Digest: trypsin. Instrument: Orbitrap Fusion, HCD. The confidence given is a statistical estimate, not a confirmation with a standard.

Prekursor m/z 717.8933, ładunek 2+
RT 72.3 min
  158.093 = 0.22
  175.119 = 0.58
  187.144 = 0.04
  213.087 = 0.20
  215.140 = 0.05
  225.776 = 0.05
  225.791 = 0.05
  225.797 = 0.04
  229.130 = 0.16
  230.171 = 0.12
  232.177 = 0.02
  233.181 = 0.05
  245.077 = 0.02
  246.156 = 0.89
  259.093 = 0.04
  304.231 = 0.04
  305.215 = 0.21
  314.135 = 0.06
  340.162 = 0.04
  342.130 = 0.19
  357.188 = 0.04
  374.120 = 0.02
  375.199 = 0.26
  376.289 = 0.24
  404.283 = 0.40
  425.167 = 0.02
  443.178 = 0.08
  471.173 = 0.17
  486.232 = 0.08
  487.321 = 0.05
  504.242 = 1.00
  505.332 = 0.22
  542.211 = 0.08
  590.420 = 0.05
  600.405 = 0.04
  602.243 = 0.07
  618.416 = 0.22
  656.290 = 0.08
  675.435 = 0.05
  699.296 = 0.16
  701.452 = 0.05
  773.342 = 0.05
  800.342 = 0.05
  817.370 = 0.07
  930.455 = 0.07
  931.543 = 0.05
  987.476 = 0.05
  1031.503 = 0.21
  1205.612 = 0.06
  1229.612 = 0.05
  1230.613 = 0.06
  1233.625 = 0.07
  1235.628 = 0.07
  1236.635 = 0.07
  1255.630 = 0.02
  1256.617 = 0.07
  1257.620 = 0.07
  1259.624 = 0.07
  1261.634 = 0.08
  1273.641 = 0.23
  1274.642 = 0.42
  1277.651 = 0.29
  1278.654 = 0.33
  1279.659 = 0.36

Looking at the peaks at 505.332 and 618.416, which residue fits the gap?
The spacing comes out at 113.084. That corresponds to leucine or isoleucine (L/I), residue mass 113.084.

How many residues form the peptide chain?
It has 10 residues.

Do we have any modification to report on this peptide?
Yes, it carries a TMTpro tag on the N-terminus.

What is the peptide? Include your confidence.
[TMTpro]-VTLTPDEEAR (99%)

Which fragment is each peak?
y1 +R	175.119
y2 +A	246.156
y3 +E	375.199
y4 +E	504.242
y7 +TPD	817.370
y8 +L	930.455
y9 +T	1031.503
b1 +[TMTpro]-V	404.283
b2 +T	505.332
b3 +L	618.416
b6 +TPD	931.543
y1-NH3	158.093
y2-NH3	229.130
y3-H2O	357.188
y4-H2O	486.232
y5-NH3	602.243
y6-NH3	699.296
y7-NH3	800.342
b2-H2O	487.321
b3-H2O	600.405
b4-H2O	701.452
a1	376.289
a3	590.420
internal TL-CO	187.144
internal PD	213.087
internal TL	215.140
internal DE	245.077
internal EE	259.093
internal TPD	314.135
internal PDE	342.130
internal DEE	374.120
internal TPDE	443.178
internal PDEE	471.173
internal PDEEA	542.211
cleaved tag	305.215

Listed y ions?
y1, y2, y3, y4, y7, y8 and y9.

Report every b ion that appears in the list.
b1, b2, b3 and b6.